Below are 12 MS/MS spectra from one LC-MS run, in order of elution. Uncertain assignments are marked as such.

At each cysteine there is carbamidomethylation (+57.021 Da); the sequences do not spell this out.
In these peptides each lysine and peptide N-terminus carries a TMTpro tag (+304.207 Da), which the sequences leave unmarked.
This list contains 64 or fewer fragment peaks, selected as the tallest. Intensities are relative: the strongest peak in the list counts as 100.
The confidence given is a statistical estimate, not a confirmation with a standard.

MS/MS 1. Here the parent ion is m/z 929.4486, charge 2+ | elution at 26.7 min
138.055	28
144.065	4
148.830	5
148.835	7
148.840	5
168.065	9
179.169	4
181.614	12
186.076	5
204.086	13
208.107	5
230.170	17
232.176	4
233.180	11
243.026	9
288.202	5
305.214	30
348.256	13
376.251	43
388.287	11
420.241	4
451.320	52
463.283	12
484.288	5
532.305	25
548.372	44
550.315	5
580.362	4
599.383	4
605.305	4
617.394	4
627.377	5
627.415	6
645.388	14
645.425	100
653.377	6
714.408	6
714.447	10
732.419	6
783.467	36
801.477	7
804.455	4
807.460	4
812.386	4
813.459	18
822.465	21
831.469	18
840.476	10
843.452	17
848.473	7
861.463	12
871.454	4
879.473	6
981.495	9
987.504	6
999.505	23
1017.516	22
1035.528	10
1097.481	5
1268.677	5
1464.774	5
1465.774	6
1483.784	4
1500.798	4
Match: ASSLS(ph)ESS(ph)PPK
Match probability: 45%
Not ruled out: ASS(ph)LSESS(ph)PPK (45%); ASSLSES(ph)S(ph)PPK (5%)
From protein: LIM domain and actin-binding protein 1 (LIMA1, Q9UHB6)
Peak annotations for the leading candidate: 305.214 = intact tag; 348.256 = a(1)+; 376.251 = b(1)+; 451.320 = y(1)+; 463.283 = b(2)+; 532.305 = b(3)-H2O+; 548.372 = y(2)+; 550.315 = b(3)+; 627.415 = y(3)-H2O+; 645.388 = b(4)-H2O+; 645.425 = y(3)+; 714.447 = y(4)-H3PO4+; 732.419 = b(5)-H3PO4+; 801.477 = y(5)-H3PO4+; 812.386 = b(5)-H2O+; 861.463 = b(6)-H3PO4+

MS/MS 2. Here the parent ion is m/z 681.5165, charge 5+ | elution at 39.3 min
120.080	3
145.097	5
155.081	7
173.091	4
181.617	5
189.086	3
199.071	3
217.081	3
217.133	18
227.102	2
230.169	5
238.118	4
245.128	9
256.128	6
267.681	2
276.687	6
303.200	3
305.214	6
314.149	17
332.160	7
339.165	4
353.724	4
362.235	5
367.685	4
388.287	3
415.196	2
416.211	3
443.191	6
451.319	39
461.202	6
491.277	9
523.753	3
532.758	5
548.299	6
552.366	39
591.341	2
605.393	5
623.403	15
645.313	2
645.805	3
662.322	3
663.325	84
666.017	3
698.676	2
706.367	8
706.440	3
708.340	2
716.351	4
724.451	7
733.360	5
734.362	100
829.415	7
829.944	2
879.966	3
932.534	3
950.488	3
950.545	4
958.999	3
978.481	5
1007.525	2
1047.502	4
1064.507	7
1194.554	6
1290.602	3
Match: GEGDAPFSEPGTTSTQRPS(ph)S(ph)PETATK
Match probability: 20%
Not ruled out: GEGDAPFSEPGTTS(ph)TQRPSS(ph)PETATK (15%); GEGDAPFSEPGT(ph)TSTQRPSS(ph)PETATK (10%); GEGDAPFSEPGTT(ph)STQRPSS(ph)PETATK (10%); none of these (45%)
Peak annotations for the leading candidate: 120.080 = immonium F; 145.097 = int(TA-CO); 155.081 = int(PG); 173.091 = int(TA); 189.086 = int(TS); 199.071 = int(SE-H2O); 217.081 = int(SE); 217.133 = int(PF-CO); 227.102 = int(EP); 238.118 = int(PGT-H2O); 245.128 = int(PF); 256.128 = int(PGT); 267.681 = y(2)-H2O++; 276.687 = y(2)++; 303.200 = y(3)-H2O++; 305.214 = intact tag; 314.149 = int(PFS-H2O); 332.160 = int(PFS); 353.724 = y(4)-H2O++; 362.235 = b(1)+; 451.319 = y(1)+; 461.202 = int(PFSE); 491.277 = b(2)+; 548.299 = b(3)+; 552.366 = y(2)+; 605.393 = y(3)-H2O+; 623.403 = y(3)+; 645.313 = b(4)-H2O+; 663.325 = b(4)+; 706.367 = a(5)+; 706.440 = y(4)-H2O+; 716.351 = b(5)-H2O+; 724.451 = y(4)+; 734.362 = b(5)+; 932.534 = y(6)-H2O+; 950.488 = a(7)+; 950.545 = y(6)+; 978.481 = b(7)+; 1047.502 = b(8)-H2O+; 1194.554 = b(9)+

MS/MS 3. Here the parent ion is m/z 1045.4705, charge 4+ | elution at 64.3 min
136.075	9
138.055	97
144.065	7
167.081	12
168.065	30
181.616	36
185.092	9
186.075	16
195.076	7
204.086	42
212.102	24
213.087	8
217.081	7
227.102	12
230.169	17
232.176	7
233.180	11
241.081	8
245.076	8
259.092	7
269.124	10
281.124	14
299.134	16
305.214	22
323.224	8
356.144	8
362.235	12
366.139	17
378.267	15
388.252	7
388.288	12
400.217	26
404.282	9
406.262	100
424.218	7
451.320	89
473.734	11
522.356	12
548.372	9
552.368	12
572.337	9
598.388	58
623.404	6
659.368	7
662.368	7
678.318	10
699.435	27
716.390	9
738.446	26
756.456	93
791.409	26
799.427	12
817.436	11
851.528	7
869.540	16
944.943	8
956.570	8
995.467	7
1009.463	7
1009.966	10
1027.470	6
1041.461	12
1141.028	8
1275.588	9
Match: TPS(ph)SGTM(ox)SSADDLDEREPPS(ph)PSETGPNSLGTFK
Match probability: 30%
Not ruled out: TPSS(ph)GTM(ox)SSADDLDEREPPS(ph)PSETGPNSLGTFK (15%); TPS(ph)SGTM(ox)SSADDLDEREPPSPS(ph)ETGPNSLGTFK (5%); TPSSGT(ph)M(ox)SSADDLDEREPPS(ph)PSETGPNSLGTFK (5%); none of these (45%)
Peak annotations for the leading candidate: 167.081 = int(PS-H2O); 185.092 = int(PS); 212.102 = int(PN); 217.081 = int(SE); 227.102 = int(EP); 245.076 = int(DE); 269.124 = int(GPN); 281.124 = int(PNS-H2O); 299.134 = int(PNS); 305.214 = intact tag; 378.267 = a(1)+; 406.262 = b(1)+; 451.320 = y(1)+; 572.337 = b(3)-H3PO4+; 598.388 = y(2)+; 659.368 = b(4)-H3PO4+; 699.435 = y(3)+; 716.390 = b(5)-H3PO4+; 738.446 = y(4)-H2O+; 756.456 = y(4)+; 817.436 = b(6)-H3PO4+; 851.528 = y(5)-H2O+; 869.540 = y(5)+; 956.570 = y(6)+; 1041.461 = b(17)-H3PO4++

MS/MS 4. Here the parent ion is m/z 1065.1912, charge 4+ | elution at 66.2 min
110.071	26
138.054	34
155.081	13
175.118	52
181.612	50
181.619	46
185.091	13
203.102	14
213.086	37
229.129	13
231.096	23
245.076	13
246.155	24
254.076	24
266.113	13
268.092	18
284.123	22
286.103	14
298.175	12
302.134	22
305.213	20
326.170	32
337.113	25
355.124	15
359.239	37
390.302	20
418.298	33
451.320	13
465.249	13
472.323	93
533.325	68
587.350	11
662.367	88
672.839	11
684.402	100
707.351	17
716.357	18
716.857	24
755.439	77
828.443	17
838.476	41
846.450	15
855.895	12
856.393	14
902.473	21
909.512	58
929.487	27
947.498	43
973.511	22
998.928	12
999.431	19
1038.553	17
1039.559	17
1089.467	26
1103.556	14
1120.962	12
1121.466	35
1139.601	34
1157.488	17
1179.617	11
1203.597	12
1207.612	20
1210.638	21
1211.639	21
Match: IDEPSTPYHSMM(ox)GDDEDACS(ph)DTEATEAM(ox)APDILAR
Match probability: 40%
Not ruled out: IDEPSTPYHSM(ox)MGDDEDACS(ph)DTEATEAM(ox)APDILAR (35%); IDEPSTPYHSM(ox)MGDDEDACSDT(ph)EATEAM(ox)APDILAR (20%)
From protein: Protein phosphatase inhibitor 2 (PPP1R2, P41236)
Peak annotations for the leading candidate: 110.071 = immonium H; 175.118 = y(1)+; 185.091 = int(PS); 203.102 = int(TE-CO); 213.086 = int(PD); 229.129 = y(2)-NH3+; 231.096 = int(TE); 245.076 = int(DE); 246.155 = y(2)+; 284.123 = int(APD); 302.134 = int(TEA); 305.213 = intact tag; 326.170 = int(PDI); 359.239 = y(3)+; 390.302 = a(1)+; 418.298 = b(1)+; 472.323 = y(4)+; 533.325 = b(2)+; 587.350 = y(5)+; 662.367 = b(3)+; 672.839 = b(9)++; 684.402 = y(6)+; 707.351 = b(10)-H2O++; 716.357 = b(10)++; 716.857 = b(10)++ isotope; 755.439 = y(7)+; 828.443 = b(5)-H2O+; 838.476 = y(8)-CH4SO+; 846.450 = b(5)+; 902.473 = y(8)+; 909.512 = y(9)-CH4SO+; 929.487 = b(6)-H2O+; 947.498 = b(6)+; 973.511 = y(9)+; 998.928 = b(15)++; 999.431 = b(15)++ isotope; 1038.553 = y(10)-CH4SO+; 1039.559 = y(10)-CH4SO+ isotope; 1120.962 = b(17)++; 1139.601 = y(11)-CH4SO+; 1179.617 = a(8)+; 1203.597 = y(11)+; 1207.612 = b(8)+; 1210.638 = y(12)-CH4SO+; 1211.639 = y(12)-CH4SO+ isotope

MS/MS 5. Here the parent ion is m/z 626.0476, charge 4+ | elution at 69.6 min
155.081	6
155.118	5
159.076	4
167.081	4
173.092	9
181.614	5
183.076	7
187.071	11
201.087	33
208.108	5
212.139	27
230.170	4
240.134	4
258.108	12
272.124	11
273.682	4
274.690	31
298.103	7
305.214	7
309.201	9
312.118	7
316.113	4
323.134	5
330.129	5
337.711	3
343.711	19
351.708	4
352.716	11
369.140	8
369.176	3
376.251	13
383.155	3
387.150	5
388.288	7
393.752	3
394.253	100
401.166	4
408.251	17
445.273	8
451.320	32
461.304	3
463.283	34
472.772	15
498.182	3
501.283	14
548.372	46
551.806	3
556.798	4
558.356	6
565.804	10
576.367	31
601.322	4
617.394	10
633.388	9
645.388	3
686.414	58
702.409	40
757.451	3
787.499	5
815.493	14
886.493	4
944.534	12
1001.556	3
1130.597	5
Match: ASLGS(ph)LEGEAEAEASS(ph)PK
Match probability: 99%
PTMs: phosphorylation on S5 and phosphorylation on S16
Formula: C87[13C]14H169N21[15N]4O43P2
Precursor mass error: -0.8 ppm
Cleavages seen: 6 of 17
From protein: Neuroblast differentiation-associated protein AHNAK (AHNAK, Q09666)
Stretches of unproven order: S5-S16
Peak annotations: 258.108 = int(GEA); 272.124 = int(AEA); 274.690 = y(2)++; 298.103 = int(EGE-H2O); 305.214 = intact tag; 309.201 = y(3)-H3PO4++; 312.118 = int(EAE-H2O); 316.113 = int(EGE); 330.129 = int(EAE); 352.716 = y(4)-H3PO4++; 376.251 = b(1)+; 387.150 = int(EGEA); 401.166 = int(EAEA); 445.273 = b(2)-H2O+; 451.320 = y(1)+; 463.283 = b(2)+; 548.372 = y(2)+; 558.356 = b(3)-H2O+; 576.367 = b(3)+; 617.394 = y(3)-H3PO4+; 633.388 = b(4)+; 702.409 = b(5)-H3PO4+; 815.493 = b(6)-H3PO4+; 944.534 = b(7)-H3PO4+; 1001.556 = b(8)-H3PO4+; 1130.597 = b(9)-H3PO4+

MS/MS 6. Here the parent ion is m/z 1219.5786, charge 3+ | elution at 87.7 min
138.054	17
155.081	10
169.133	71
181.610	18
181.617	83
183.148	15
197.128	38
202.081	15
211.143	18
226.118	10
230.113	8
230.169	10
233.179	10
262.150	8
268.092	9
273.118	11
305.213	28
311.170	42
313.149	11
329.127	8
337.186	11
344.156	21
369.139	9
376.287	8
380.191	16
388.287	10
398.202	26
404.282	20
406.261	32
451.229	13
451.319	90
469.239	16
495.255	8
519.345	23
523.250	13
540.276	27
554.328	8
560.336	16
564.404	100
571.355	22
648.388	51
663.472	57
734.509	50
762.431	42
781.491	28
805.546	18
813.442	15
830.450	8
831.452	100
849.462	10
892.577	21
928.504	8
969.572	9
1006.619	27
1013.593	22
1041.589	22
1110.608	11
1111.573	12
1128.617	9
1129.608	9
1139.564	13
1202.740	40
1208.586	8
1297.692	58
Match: TLENS(ph)PISS(ph)CDTSDTEGPVPVNSAAVLK
Match probability: 30%
Not ruled out: TLENS(ph)PISSCDTS(ph)DTEGPVPVNSAAVLK (30%); TLENS(ph)PISSCDT(ph)SDTEGPVPVNSAAVLK (15%); TLENS(ph)PISSCDTSDT(ph)EGPVPVNSAAVLK (15%)
From protein: Actin filament-associated protein 1 (AFAP1, Q8N556)
Peak annotations for the leading candidate: 155.081 = int(GP); 169.133 = int(PV-CO); 183.148 = int(PI-CO); 197.128 = int(PV); 202.081 = int(NS); 211.143 = int(PI); 230.113 = int(SAA); 273.118 = int(NSA); 305.213 = intact tag; 311.170 = int(PVN); 344.156 = int(NSAA); 398.202 = int(PVNS); 406.261 = b(1)+; 451.319 = y(1)+; 469.239 = int(PVNSA); 519.345 = b(2)+; 540.276 = int(PVNSAA); 564.404 = y(2)+; 648.388 = b(3)+; 663.472 = y(3)+; 734.509 = y(4)+; 762.431 = b(4)+; 805.546 = y(5)+; 831.452 = b(5)-H3PO4+; 892.577 = y(6)+; 928.504 = b(6)-H3PO4+; 1006.619 = y(7)+; 1041.589 = b(7)-H3PO4+; 1111.573 = a(7)+; 1128.617 = b(8)-H3PO4+; 1139.564 = b(7)+; 1202.740 = y(9)+; 1208.586 = b(8)-H2O+

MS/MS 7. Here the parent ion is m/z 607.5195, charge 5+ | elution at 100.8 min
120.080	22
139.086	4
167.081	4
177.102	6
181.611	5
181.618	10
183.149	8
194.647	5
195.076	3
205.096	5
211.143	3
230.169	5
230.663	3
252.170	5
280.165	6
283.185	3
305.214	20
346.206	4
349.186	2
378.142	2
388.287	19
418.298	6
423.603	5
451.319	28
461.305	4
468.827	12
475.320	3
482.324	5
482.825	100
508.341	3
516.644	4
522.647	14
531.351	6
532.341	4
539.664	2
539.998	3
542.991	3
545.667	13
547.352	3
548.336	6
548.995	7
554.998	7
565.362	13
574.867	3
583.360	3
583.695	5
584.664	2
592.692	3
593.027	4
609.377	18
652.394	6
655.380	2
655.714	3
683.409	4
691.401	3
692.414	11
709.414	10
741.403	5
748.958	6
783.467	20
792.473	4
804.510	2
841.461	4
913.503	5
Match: LGGKPSS(ph)PS(ph)LSPLMGFGSNK
Match probability: 60%
Not ruled out: LGGKPSS(ph)PSLS(ph)PLMGFGSNK (35%)
From protein: Partitioning defective 3 homolog B (PARD3B, Q8TEW8)
Peak annotations for the leading candidate: 120.080 = immonium F; 177.102 = int(GF-CO); 183.149 = int(PL-CO); 205.096 = int(GF); 211.143 = int(PL); 283.185 = y(2)++; 305.214 = intact tag; 346.206 = y(4)-H2O++; 378.142 = int(PS(ph)L); 418.298 = b(1)+; 451.319 = y(1)+; 475.320 = b(2)+; 482.825 = b(4)++; 531.351 = b(5)++; 532.341 = b(3)+; 547.352 = y(2)-H2O+; 548.336 = y(2)-NH3+; 565.362 = y(2)+; 574.867 = b(6)++; 609.377 = b(7)-H3PO4++; 652.394 = y(3)+; 691.401 = y(4)-H2O+; 709.414 = y(4)+; 741.403 = b(9)-H3PO4++; 841.461 = b(11)-H3PO4++; 913.503 = y(6)+

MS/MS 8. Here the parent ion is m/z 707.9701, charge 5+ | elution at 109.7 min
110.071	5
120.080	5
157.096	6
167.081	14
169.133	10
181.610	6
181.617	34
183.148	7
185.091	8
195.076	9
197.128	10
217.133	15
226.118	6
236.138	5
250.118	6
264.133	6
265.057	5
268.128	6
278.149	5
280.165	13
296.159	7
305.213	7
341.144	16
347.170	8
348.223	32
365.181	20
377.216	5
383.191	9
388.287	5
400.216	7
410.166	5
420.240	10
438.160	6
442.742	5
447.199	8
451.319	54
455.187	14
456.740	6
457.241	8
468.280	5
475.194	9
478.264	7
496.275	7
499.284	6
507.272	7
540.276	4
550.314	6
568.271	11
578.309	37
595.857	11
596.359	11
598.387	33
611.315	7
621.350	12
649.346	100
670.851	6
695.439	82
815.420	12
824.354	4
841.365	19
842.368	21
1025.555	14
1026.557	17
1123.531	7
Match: DSAAPS(ph)PIPGADNLSADPVVSPPTSIPFK
Match probability: 90%
PTMs: phosphorylation on S6
Formula: C143[13C]14H250N33[15N]4O52P
Precursor mass error: -0.1 ppm
Cleavages seen: 9 of 28
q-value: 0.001
From protein: FK506-binding protein 15 (FKBP15, Q5T1M5)
Stretches of unproven order: P5-I8, P9-S21, P22-I26
Peak annotations: 120.080 = immonium F; 157.096 = int(SP-CO); 167.081 = int(SP-H2O); 169.133 = int(PV-CO); 185.091 = int(SP); 197.128 = int(PV); 226.118 = int(PGA); 265.057 = int(PS(ph)); 278.149 = int(PPT-H2O); 296.159 = int(PPT); 305.213 = intact tag; 341.144 = int(PGAD); 348.223 = y(3)++; 383.191 = int(ADPV); 420.240 = b(1)+; 451.319 = y(1)+; 455.187 = int(PGADN); 475.194 = int(PS(ph)PI); 496.275 = int(PPTSI); 507.272 = b(2)+; 550.314 = a(3)+; 568.271 = int(PGADNL); 578.309 = b(3)+; 595.857 = y(8)++; 596.359 = y(8)++ isotope; 598.387 = y(2)+; 621.350 = a(4)+; 649.346 = b(4)+; 695.439 = y(3)+; 815.420 = b(6)-H3PO4+; 1025.555 = b(8)-H3PO4+; 1026.557 = b(8)-H3PO4+ isotope; 1123.531 = b(8)+

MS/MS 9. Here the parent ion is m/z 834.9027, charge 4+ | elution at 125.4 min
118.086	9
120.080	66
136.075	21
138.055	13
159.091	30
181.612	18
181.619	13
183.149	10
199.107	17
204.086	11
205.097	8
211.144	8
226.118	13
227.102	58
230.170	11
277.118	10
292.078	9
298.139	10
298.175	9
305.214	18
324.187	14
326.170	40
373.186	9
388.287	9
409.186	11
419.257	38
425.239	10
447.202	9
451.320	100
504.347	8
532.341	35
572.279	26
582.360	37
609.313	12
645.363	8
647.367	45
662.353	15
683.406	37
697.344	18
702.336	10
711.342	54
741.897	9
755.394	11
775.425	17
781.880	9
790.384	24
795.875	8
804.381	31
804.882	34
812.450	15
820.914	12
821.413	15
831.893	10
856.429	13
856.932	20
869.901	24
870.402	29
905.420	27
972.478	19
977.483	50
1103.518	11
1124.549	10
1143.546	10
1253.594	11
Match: RDSFIGT(ph)PYWMAPEVVMCETMK
Match probability: 85%
Not ruled out: RDS(ph)FIGTPYWMAPEVVMCETMK (5%)
PTMs: phosphorylation on T7
Formula: C133[13C]14H229N30[15N]4O43PS4
Precursor mass error: +2.0 ppm
Cleavages seen: 10 of 21
From protein: Serine/threonine-protein kinase 10 (STK10, O94804)
Stretches of unproven order: R1-Y9, P13-V16
Peak annotations for the leading candidate: 120.080 = immonium F; 136.075 = immonium Y; 159.091 = immonium W; 199.107 = int(PE-CO); 227.102 = int(PE); 292.078 = int(MC); 298.139 = int(APE); 305.214 = intact tag; 326.170 = int(PEV); 425.239 = int(PEVV); 447.202 = int(PYW); 451.320 = y(1)+; 572.279 = b(7)-H2O++; 582.360 = y(2)+; 645.363 = b(3)-H2O+; 662.353 = b(9)-H3PO4++; 683.406 = y(3)+; 702.336 = b(9)-H2O++; 711.342 = b(9)++; 755.394 = b(10)-H3PO4++; 795.875 = b(10)-NH3++; 804.381 = b(10)++; 804.882 = b(10)++ isotope; 812.450 = y(4)+; 820.914 = b(11)-H3PO4++; 821.413 = b(11)-H3PO4++ isotope; 856.429 = b(12)-H3PO4++; 856.932 = b(12)-H3PO4++ isotope; 869.901 = b(11)++; 870.402 = b(11)++ isotope; 905.420 = b(12)++; 972.478 = y(5)+; 1103.518 = y(6)+; 1143.546 = b(7)-H2O+

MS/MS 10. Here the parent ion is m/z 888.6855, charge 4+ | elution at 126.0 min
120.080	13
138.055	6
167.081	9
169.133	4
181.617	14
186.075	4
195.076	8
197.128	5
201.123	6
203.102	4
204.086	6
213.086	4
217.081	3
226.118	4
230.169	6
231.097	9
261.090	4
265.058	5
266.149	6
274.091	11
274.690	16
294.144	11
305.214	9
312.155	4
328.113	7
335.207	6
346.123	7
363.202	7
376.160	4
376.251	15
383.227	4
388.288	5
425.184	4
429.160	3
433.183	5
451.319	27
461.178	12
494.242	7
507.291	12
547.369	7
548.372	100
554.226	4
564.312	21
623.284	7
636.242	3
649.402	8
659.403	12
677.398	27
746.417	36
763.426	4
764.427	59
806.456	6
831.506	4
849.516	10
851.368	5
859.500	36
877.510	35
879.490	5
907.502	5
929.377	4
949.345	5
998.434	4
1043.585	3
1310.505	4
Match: AMGISIPS(ph)PVMENNFVDLTEDTEEPK
Match probability: 80%
Not ruled out: AMGISIPSPVMENNFVDLT(ph)EDTEEPK (5%)
From protein: Bromodomain-containing protein 7 (BRD7, Q9NPI1)
Peak annotations for the leading candidate: 120.080 = immonium F; 169.133 = int(PV-CO); 197.128 = int(PV); 201.123 = int(IS); 203.102 = int(TE-CO); 213.086 = int(TE-H2O); 217.081 = int(DT); 231.097 = int(TE); 261.090 = int(ME); 265.058 = int(PS(ph)); 274.690 = y(2)++; 305.214 = intact tag; 328.113 = int(TED-H2O); 346.123 = int(TED); 376.160 = int(NNF); 376.251 = b(1)+; 451.319 = y(1)+; 461.178 = int(PS(ph)PV); 507.291 = b(2)+; 548.372 = y(2)+; 564.312 = b(3)+; 649.402 = a(4)+; 659.403 = y(3)-H2O+; 677.398 = b(4)+; 746.417 = b(5)-H2O+; 764.427 = b(5)+; 806.456 = y(4)+; 849.516 = a(6)+; 859.500 = b(6)-H2O+; 877.510 = b(6)+; 907.502 = y(5)+; 1043.585 = b(8)-H3PO4+

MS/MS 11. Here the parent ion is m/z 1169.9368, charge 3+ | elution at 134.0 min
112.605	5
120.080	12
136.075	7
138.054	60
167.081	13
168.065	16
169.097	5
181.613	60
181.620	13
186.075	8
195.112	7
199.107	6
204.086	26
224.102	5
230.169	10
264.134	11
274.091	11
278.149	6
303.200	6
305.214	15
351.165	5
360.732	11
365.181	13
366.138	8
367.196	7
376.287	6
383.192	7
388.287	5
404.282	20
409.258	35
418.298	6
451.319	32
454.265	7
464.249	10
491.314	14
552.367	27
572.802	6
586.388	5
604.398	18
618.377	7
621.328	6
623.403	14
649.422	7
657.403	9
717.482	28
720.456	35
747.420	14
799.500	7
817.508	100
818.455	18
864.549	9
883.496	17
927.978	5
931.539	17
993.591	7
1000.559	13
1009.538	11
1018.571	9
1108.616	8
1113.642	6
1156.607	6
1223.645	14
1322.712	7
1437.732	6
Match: VSLLFEDDVDSGGSLFGS(ph)PPTSVPPATK
Match probability: 40%
Not ruled out: VSLLFEDDVDSGGSLFGSPPTS(ph)VPPATK (20%); VSLLFEDDVDSGGS(ph)LFGSPPTSVPPATK (10%); VSLLFEDDVDS(ph)GGSLFGSPPTSVPPATK (10%); none of these (20%)
Peak annotations for the leading candidate: 120.080 = immonium F; 169.097 = int(PA); 195.112 = int(PP); 199.107 = int(PT); 303.200 = y(3)-H2O++; 305.214 = intact tag; 360.732 = y(4)++; 367.196 = int(PPAT); 376.287 = a(1)+; 383.192 = int(PPTS); 404.282 = b(1)+; 409.258 = y(5)++; 451.319 = y(1)+; 491.314 = b(2)+; 552.367 = y(2)+; 586.388 = b(3)-H2O+; 604.398 = b(3)+; 623.403 = y(3)+; 717.482 = b(4)+; 720.456 = y(4)+; 799.500 = y(5)-H2O+; 817.508 = y(5)+; 864.549 = b(5)+; 993.591 = b(6)+; 1108.616 = b(7)+; 1223.645 = b(8)+; 1322.712 = b(9)+; 1437.732 = b(10)+

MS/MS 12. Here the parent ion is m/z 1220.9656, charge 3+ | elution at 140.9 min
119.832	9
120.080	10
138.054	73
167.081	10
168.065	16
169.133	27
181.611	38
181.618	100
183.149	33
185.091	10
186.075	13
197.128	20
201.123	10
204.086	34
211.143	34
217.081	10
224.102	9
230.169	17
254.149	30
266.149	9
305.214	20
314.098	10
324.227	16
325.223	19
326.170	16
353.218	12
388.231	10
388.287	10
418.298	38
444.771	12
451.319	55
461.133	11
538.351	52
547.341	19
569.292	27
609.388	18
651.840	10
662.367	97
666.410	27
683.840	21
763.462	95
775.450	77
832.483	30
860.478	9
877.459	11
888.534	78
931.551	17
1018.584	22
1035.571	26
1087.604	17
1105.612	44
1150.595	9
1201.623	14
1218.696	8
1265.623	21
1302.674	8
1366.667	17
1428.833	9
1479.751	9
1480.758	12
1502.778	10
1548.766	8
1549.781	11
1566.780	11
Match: LEDILM(ox)DDTLSPVGVTDPLLSSVS(ph)PGASK
Match probability: 99%
PTMs: oxidation on M6 and phosphorylation on S24
Formula: C144[13C]14H265N32[15N]4O57PS
Precursor mass error: -0.1 ppm
Cleavages seen: 16 of 28
From protein: Microphthalmia-associated transcription factor (MITF, O75030)
Stretches of unproven order: P12-S24
Peak annotations: 167.081 = int(SP-H2O); 169.133 = int(PV-CO); 183.149 = int(PL-CO); 185.091 = int(SP); 197.128 = int(PV); 201.123 = int(LS); 211.143 = int(PL); 217.081 = int(DT); 254.149 = int(PVG); 305.214 = intact tag; 324.227 = int(PLL); 326.170 = int(DPL); 353.218 = int(PVGV); 418.298 = b(1)+; 451.319 = y(1)+; 538.351 = y(2)+; 547.341 = b(2)+; 569.292 = int(PVGVTD); 609.388 = y(3)+; 662.367 = b(3)+; 666.410 = y(4)+; 763.462 = y(5)+; 775.450 = b(4)+; 832.483 = y(6)-H3PO4+; 888.534 = b(5)+; 931.551 = y(7)-H3PO4+; 1018.584 = y(8)-H3PO4+; 1035.571 = b(6)+; 1105.612 = y(9)-H3PO4+; 1150.595 = b(7)+; 1201.623 = b(8)-CH4SO+; 1218.696 = y(10)-H3PO4+; 1265.623 = b(8)+; 1302.674 = b(9)-CH4SO+; 1366.667 = b(9)+; 1428.833 = y(12)-H3PO4+; 1479.751 = b(10)+; 1480.758 = b(10)+ isotope; 1548.766 = b(11)-H2O+; 1549.781 = b(11)-H2O+ isotope; 1566.780 = b(11)+

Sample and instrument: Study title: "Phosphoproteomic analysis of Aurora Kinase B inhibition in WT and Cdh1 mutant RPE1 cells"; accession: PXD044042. The sample was taken from Homo sapiens. Urea lysis, reduction/alkylation, LysC/trypsin digestion, TMT16 labelling, pooling, Fe-NTA phosphopeptide enrichment, StageTip desalting; hrMS2 on Orbitrap Eclipse (flow-through fractionated by basic reverse phase for RTS-SPS-MS3). Sample details: strain: RPE1; material: cells; tmt mix: wild type and Cdh1 mutant, barasertib and untreated. Protease: trypsin. For these measurements the instrument was Orbitrap Eclipse and fragmentation was done by HCD.